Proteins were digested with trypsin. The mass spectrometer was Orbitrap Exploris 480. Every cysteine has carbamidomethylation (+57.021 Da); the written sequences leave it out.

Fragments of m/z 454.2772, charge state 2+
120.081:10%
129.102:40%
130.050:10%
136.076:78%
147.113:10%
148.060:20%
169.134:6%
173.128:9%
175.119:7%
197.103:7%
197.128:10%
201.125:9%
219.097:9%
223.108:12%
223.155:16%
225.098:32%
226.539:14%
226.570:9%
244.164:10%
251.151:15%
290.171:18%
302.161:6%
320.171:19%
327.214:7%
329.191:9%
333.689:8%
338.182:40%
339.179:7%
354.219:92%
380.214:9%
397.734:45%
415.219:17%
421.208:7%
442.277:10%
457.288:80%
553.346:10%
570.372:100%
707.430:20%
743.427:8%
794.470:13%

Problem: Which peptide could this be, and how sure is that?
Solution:
1) LSHLGRPK [confident, 99%]

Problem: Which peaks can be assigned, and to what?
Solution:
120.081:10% unassigned
129.102:40% y1-H2O
130.050:10% unassigned
136.076:78% unassigned
147.113:10% y1
148.060:20% unassigned
169.134:6% unassigned
173.128:9% a2
175.119:7% unassigned
197.103:7% int SH-CO
197.128:10% unassigned
201.125:9% b2
219.097:9% unassigned
223.108:12% unassigned
223.155:16% int HL-CO
225.098:32% int SH
226.539:14% unassigned
226.570:9% unassigned
244.164:10% y2
251.151:15% int HL
290.171:18% unassigned
302.161:6% unassigned
320.171:19% b3-H2O
327.214:7% int LGR
329.191:9% unassigned
333.689:8% unassigned
338.182:40% b3
339.179:7% unassigned
354.219:92% y6^2
380.214:9% unassigned
397.734:45% y7^2
415.219:17% unassigned
421.208:7% unassigned
442.277:10% unassigned
457.288:80% y4
553.346:10% y5-NH3
570.372:100% y5
707.430:20% y6
743.427:8% b7-H2O
794.470:13% unassigned

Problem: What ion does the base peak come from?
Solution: The m/z 570.372 peak is y5, meaning the last 5 residues (LGRPK), charge 1+.